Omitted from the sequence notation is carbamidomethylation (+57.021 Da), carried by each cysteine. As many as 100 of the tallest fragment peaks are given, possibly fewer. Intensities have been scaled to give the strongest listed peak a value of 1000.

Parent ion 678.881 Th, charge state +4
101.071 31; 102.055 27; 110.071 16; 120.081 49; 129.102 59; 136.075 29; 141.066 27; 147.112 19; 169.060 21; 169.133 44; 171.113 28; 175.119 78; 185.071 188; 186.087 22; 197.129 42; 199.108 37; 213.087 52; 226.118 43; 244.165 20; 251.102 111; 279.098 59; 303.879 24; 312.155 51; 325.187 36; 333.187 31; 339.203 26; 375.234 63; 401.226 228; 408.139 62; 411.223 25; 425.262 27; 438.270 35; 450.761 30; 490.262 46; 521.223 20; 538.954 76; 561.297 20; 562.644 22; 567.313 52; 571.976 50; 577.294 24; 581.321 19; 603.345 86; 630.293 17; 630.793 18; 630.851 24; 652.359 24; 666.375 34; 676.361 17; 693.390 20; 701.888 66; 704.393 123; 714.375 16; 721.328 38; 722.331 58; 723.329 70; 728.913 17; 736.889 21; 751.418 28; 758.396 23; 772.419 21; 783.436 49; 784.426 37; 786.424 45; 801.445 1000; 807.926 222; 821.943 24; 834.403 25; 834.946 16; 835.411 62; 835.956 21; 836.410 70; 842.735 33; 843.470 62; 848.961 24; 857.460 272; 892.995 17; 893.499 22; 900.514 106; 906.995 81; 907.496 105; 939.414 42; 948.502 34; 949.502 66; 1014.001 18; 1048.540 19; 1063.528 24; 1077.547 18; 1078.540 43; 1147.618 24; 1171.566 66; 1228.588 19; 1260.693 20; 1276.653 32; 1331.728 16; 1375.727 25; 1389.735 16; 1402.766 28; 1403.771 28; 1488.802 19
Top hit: VPQIEVETHKVAAPDVVVPTLDTVR
Confidence: 0.99
PTMs: none | Molecular formula: C121H202N32O38 | Share of listed intensity explained: 62% | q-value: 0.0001
Annotation: 101.071 Q immonium, 102.055 E immonium, 110.071 H immonium, 169.133 a2, 171.113 internal-VA, 175.119 y1, 197.129 b2, 199.108 internal-PT, 213.087 internal-PD, 226.118 internal-PQ, 312.155 internal-PDV, 325.187 b3, 339.203 internal-PQI, 375.234 y3, 401.226 y7++, 411.223 internal-PDVV, 438.270 b4, 450.761 y8++, 490.262 y4, 538.954 b15+++, 567.313 b5, 571.976 b16+++, 581.321 b10++, 603.345 y5, 630.851 b11++, 666.375 b6, 701.888 b13++, 704.393 y6, 783.436 y7-H2O, 784.426 y7-NH3, 801.445 y7, 807.926 b15++, 857.460 b16++, 900.514 y8, 906.995 b17++, 907.496 b17++ iso1, 1260.693 b11, 1331.728 b12, 1402.766 b13, 1403.771 b13 iso1

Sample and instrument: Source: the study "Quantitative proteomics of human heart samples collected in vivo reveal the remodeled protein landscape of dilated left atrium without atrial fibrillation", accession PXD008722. Biological source: Homo sapiens. Conditions of this sample: material: right atrium biopsy; clinical group: mitral valve regurgitation; fraction: 8. The protease used was trypsin. MS2 spectra: HCD, acquired on Q Exactive.